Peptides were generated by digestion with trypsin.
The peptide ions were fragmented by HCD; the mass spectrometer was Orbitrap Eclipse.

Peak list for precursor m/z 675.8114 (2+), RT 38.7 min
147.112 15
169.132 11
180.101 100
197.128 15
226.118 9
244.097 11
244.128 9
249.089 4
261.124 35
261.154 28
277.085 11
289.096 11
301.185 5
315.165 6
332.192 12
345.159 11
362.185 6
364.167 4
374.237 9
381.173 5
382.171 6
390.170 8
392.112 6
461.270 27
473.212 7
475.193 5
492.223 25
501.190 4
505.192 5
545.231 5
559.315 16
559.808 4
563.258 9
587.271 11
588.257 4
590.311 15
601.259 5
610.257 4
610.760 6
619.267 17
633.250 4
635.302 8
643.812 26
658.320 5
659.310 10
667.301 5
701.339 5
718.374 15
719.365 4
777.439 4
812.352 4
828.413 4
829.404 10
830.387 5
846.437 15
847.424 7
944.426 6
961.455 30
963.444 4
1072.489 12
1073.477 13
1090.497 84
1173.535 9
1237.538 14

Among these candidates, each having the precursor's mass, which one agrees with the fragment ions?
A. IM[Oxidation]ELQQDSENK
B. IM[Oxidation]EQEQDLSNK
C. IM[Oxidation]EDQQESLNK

It's C: IM[Oxidation]EDQQESLNK.

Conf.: 0.99
Identified fragments: 147.112 y1+ +K, 261.154 y2+ +N, 374.237 y3+ +L, 461.270 y4+ +S, 590.311 y5+ +E, 718.374 y6+ +Q, 846.437 y7+ +Q, 961.455 y8+ +D, 1090.497 y9+ +E, 1237.538 y10+ +M[Oxidation], 619.267 y10++, 261.124 b2+ +IM[Oxidation], 390.170 b3+ +E, 505.192 b4+ +D, 633.250 b5+ +Q, 244.128 y2-NH3+, 701.339 y6-NH3+, 828.413 y7-H2O+, 829.404 y7-NH3+, 944.426 y8-NH3+, 1072.489 y9-H2O+, 1073.477 y9-NH3+, 1173.535 y10-CH4SO+, 587.271 y10-CH4SO++, 610.257 y10-H2O++, 610.760 y10-NH3++, 197.128 b2-CH4SO+, 643.812 precursor-CH4SO++, 667.301 precursor-NH3++, 249.089 int(M[Oxidation]E-CO), 277.085 int(M[Oxidation]E), 315.165 int(SLN), 392.112 int(M[Oxidation]ED), 501.190 int(EDQQ)